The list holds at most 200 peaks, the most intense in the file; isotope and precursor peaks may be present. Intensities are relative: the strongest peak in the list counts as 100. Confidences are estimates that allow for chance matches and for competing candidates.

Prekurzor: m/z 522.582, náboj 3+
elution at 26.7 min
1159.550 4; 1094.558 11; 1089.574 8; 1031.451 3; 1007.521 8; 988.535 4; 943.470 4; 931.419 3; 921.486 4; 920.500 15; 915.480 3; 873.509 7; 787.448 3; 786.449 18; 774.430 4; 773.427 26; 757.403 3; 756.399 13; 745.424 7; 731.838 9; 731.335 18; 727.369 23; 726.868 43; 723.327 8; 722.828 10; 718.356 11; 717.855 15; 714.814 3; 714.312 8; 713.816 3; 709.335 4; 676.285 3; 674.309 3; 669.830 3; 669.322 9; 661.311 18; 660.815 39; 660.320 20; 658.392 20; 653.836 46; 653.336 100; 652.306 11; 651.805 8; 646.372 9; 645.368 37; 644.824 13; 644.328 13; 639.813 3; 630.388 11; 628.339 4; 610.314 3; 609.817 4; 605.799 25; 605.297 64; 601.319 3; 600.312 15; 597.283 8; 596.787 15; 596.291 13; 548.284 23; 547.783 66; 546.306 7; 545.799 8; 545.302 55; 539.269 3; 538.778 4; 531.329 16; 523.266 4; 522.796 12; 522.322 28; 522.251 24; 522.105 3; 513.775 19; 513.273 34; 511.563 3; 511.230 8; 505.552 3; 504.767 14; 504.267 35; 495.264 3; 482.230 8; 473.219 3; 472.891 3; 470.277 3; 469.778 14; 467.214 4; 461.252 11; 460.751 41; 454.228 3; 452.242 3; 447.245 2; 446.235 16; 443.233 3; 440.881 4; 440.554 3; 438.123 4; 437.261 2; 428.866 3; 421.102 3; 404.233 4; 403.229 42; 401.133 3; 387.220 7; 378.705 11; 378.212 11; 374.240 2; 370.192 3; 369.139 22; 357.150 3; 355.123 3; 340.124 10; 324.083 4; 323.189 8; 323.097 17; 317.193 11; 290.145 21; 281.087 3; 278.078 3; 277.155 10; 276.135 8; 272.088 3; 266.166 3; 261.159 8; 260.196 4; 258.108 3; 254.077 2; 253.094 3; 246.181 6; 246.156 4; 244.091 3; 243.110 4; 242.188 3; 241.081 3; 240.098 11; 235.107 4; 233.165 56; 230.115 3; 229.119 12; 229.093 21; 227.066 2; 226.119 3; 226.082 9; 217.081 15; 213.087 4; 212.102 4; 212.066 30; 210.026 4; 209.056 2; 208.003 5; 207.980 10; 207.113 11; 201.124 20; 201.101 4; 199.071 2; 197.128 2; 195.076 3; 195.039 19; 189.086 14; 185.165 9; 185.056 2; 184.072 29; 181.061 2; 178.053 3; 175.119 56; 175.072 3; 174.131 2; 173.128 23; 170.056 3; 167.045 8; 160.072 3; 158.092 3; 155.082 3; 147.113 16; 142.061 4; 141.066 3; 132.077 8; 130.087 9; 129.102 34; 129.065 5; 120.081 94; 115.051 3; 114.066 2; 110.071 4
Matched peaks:
mz,ion
175.119,y1
290.145,y2
403.229,y3
531.329,y4
266.166,y4(2+)
645.368,y5
323.189,y5(2+)
773.427,y6
387.220,y6(2+)
920.500,y7
460.751,y7(2+)
1007.521,y8
504.267,y8(2+)
1094.558,y9
547.783,y9(2+)
605.297,y10(2+)
669.322,y11(2+)
229.093,b2
357.150,b3
158.092,y1-17
628.339,y5-17
756.399,y6-17
378.212,y6-18(2+)
378.705,y6-17(2+)
452.242,y7-17(2+)
495.264,y8-18(2+)
538.778,y9-18(2+)
539.269,y9-17(2+)
596.291,y10-18(2+)
596.787,y10-17(2+)
660.320,y11-18(2+)
660.815,y11-17(2+)
212.066,b2-17
340.124,b3-17
201.101,a2
175.072,int SS
201.124,int ID-28
207.113,int SF-28
229.119,int ID
235.107,int SF
242.188,int KI
243.110,int NQ
244.091,int QD
276.135,int FQ
120.081,Imm-F
404.233,y3+i
461.252,y7(2+)+i
504.767,y8(2+)+i
548.284,y9(2+)+i
597.283,y10-17(2+)+i
605.799,y10(2+)+i
646.372,y5+i
661.311,y11-17(2+)+i
669.830,y11(2+)+i
757.403,y6-17+i
774.430,y6+i
Sequences that fit:
#1 NNQDSSFQNKIDR [0.99]
Modifications: none; Formula: C63H100N22O25; Monoisotopic mass: 1564.7230 Da; Share of listed intensity explained: 44%; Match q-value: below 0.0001; From protein: cytochrome-c oxidase (RAM_11170, A0A9R0U7J3); Taxon: Amycolatopsis mediterranei; Measured neutral mass: 1564.724 Da

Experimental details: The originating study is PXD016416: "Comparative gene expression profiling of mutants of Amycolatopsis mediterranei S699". Sampled organism(s): Amycolatopsis mediterranei S699. Proteome profiling compares wild type Amycolatopsis mediterranei S699 with the mutant DCO#34, which produces 24-desmethylrifamycin B, at 42 h and 96 h of growth to study how rifamycin and its analog are made. A strain that does not produce the analog serves as negative control. Experimental condition: material: cells. Protease: trypsin. Measured on Q Exactive.